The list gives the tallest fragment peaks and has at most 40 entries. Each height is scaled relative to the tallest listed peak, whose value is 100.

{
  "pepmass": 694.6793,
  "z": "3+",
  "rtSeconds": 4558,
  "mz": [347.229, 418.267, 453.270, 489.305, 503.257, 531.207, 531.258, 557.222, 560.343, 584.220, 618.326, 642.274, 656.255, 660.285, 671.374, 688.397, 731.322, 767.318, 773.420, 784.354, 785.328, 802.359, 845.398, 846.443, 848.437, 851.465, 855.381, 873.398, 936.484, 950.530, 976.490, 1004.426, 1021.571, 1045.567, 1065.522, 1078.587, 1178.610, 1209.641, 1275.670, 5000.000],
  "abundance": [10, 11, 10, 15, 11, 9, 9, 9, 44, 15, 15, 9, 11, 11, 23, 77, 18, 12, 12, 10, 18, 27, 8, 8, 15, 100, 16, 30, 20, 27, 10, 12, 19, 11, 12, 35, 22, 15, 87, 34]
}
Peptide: SLNTDEAAAMGAVYQAAALSK - medium, 65%; else SLNTDEAAAMGAVYQAAAISK - very low, 35%
The sequence fits with Ile and with Leu.
Annotated peaks (top candidate):
y3: 347.229
y4: 418.267
y5: 489.305
y6: 560.343
y7: 688.397
y8: 851.465
y9: 950.530
y10: 1021.571
y11: 1078.587
y12: 1209.641
b6: 660.285
b7: 731.322
b8: 802.359
b9: 873.398
b10: 1004.426
y7-NH3: 671.374
b6-H2O: 642.274
b8-H2O: 784.354
b8-NH3: 785.328
b9-H2O: 855.381
a9: 845.398
Probable second peptide in the scan: LPLEYTLEWPK (2+, m/z 694.88): b4 453.270, y6 773.420, y7 936.484, y8 1065.522, y9 1178.610, y10 1275.670

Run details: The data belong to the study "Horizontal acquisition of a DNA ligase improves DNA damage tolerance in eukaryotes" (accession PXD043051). The sample originates from Adineta vaga. Recorded for this sample: material: whole animal soluble protein extract. The proteins underwent trypsin digestion. Note that the instrument was timsTOF Pro.